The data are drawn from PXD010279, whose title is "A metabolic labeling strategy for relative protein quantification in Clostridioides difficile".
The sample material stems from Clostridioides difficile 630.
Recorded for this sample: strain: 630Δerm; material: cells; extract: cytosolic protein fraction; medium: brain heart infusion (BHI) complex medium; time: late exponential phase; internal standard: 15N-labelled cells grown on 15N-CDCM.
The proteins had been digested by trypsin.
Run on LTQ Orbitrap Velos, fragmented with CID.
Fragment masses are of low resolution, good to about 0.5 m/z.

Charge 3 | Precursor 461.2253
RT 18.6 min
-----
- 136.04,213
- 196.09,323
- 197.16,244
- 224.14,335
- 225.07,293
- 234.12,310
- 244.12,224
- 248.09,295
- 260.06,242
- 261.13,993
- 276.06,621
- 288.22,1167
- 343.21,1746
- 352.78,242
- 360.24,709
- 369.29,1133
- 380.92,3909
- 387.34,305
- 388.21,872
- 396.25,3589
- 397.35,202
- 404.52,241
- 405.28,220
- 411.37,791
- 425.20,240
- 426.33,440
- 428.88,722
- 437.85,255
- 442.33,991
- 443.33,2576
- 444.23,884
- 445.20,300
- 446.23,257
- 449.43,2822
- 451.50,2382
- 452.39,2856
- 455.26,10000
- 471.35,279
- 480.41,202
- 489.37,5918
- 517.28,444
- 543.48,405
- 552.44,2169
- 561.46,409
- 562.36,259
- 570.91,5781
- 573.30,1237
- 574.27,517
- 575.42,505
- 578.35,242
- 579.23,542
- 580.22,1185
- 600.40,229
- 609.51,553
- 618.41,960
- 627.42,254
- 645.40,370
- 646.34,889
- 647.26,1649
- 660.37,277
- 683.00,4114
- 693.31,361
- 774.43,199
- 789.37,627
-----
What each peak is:
- y(2), 261.13
- y(5)^2, 288.22
- y(6)^2, 352.78
- y(7)^2, 396.25
- y(9)^2, 489.37
- y(10)^2, 570.91
- y(10)^3, 380.92
- y(11)^2, 627.42
- b(2)-H2O, 224.14
- b(3)-NH3, 388.21
- b(5)-H2O, 573.30
- b(10)-H2O^2, 552.44
- b(11)^2 or y(11)-H2O^2, 618.41
- prec-H2O^3, 455.26
- immonium Y, 136.04
What it could be:
1) QLYGESEGKENK | confident
Theoretical neutral mass: 1380.6521 Da
Mass error: +1.4 ppm
Intensity explained: 51%
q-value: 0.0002
Protein match: Glucose-6-phosphate isomerase (pgi, Q180C9)
Precursor neutral mass: 1380.654 Da
Order taken from the database: G4-E5, G8-E10, N11-K12